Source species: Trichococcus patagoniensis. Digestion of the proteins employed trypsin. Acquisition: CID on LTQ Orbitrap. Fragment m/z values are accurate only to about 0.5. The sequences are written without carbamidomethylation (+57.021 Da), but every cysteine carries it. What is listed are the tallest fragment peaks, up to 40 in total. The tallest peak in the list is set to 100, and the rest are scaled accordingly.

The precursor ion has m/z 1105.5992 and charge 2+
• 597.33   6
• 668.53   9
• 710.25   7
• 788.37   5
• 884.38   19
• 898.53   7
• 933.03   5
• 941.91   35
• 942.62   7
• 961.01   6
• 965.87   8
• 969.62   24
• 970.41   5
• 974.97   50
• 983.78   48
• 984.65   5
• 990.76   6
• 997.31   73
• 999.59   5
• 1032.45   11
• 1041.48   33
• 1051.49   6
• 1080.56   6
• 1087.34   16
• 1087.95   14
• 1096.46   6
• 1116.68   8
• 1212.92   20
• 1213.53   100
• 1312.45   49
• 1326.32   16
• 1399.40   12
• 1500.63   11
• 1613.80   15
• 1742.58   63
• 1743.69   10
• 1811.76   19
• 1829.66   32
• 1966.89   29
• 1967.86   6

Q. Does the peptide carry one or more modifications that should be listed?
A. None to report.

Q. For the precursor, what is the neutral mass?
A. Neutral mass = 2 × (m/z − 1.00728) = 2209.184 Da.

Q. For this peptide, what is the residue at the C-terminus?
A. Lysine [K].

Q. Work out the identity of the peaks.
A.
- y6, 710.25
- y8 +ST, 898.53
- y12, 1326.32
- y17^2+, 941.91
- y18^2+ +D, 999.59
- b6, 668.53
- b8 +SE, 884.38
- b12, 1312.45
- b13 +S, 1399.40
- b14 +T, 1500.63
- b16 +IE, 1742.58
- b17 +S, 1829.66
- b18 +H, 1966.89
- b18^2+, 983.78
- b19^2+ +P, 1032.45
- y17-18^2+, 933.03
- b10-18, 1080.56
- b17-18, 1811.76
- b18-18^2+, 974.97
- a9, 969.62
- y9 or b9, 997.31
- y11 or b11, 1213.53
- b15 or y15, 1613.80
- parent-18^2+, 1096.46
- b16 13C, 1743.69
- b18 13C, 1967.86

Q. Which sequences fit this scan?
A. VLDRLASELTDVSTIESHPK
Match confidence: 0.99

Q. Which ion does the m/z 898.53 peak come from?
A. The ion y8 gives the peak at m/z 898.53; it corresponds to the last 8 residues (STIESHPK), charge 1+.

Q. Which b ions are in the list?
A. b6, b8, b12, b13, b14, b16, b17, b18 and b19.